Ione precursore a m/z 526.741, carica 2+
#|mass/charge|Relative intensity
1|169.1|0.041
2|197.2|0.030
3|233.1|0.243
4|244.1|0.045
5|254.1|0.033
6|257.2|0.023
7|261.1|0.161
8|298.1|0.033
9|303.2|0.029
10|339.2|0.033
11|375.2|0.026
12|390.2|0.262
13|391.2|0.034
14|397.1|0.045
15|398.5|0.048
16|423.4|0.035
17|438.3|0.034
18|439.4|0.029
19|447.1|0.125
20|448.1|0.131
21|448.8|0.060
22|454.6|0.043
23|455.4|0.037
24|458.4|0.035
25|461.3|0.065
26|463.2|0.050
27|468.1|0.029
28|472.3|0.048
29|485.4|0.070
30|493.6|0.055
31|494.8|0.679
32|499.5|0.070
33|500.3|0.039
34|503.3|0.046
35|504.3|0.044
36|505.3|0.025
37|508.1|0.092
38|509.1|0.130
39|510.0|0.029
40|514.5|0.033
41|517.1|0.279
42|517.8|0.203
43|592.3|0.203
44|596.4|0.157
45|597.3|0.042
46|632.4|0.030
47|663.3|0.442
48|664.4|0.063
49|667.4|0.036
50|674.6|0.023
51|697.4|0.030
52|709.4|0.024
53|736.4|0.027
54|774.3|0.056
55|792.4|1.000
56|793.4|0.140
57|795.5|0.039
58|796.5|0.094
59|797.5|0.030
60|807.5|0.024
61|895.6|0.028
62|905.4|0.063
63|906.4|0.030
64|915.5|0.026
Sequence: M(ox)IEAAMGGEK (prob. 98%)
Formula: C42H73N11O16S2 | Calculated mass: 1051.4678 Da | Backbone bonds with an ion: 5 of 9 | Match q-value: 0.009 | Order not shown by the fragments: A5-E9
Assignments:
- a(2), 233.1
- b(2), 261.1
- b(3) or y(4), 390.2
- b(4), 461.3
- precursor-H2O++, 517.8
- y(6), 592.3
- y(7), 663.3
- y(7) iso1, 664.4
- y(8)-H2O, 774.3
- y(8), 792.4
- y(8) iso1, 793.4
- y(9), 905.4
- b(9), 906.4

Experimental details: Protease used: trypsin. The spectra come from LTQ Orbitrap Velos, and fragmentation was by CID. The fragment scans are low resolution (about ±0.5 m/z).